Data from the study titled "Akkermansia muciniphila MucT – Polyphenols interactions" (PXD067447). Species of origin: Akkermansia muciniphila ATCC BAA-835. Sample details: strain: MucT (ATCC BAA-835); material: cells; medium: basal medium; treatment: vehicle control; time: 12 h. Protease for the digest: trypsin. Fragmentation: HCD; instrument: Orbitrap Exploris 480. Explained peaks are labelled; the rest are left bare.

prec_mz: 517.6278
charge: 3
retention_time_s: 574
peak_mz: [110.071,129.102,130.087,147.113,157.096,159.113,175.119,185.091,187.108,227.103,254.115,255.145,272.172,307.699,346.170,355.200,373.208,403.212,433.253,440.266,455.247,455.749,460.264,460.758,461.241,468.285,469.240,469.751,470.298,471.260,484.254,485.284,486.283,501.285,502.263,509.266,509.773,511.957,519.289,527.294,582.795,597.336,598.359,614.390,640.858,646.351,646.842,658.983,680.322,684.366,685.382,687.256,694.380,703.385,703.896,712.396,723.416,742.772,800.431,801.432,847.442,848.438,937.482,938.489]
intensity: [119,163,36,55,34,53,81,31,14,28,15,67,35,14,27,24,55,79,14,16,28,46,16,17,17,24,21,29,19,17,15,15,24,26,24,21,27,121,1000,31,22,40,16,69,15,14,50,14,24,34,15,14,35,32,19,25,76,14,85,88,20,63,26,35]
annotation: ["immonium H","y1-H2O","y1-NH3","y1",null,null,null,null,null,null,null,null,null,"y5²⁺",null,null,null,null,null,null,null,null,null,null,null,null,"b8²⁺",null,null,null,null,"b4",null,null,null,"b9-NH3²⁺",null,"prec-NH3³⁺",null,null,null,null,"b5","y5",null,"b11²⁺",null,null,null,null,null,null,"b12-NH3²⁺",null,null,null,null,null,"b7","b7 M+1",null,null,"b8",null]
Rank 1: LRSQLSDHPEKLK, probability 0.99
Elemental formula: C67H115N21O21 | Monoisotopic mass: 1549.8576 Da | Matched intensity: 27% | Cleavages seen: 6 of 12 | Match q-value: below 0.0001 | Organism: Akkermansia muciniphila | Neutral mass: 1549.862 Da | Order taken from the database: L1-Q4, S6-D7, P9-K11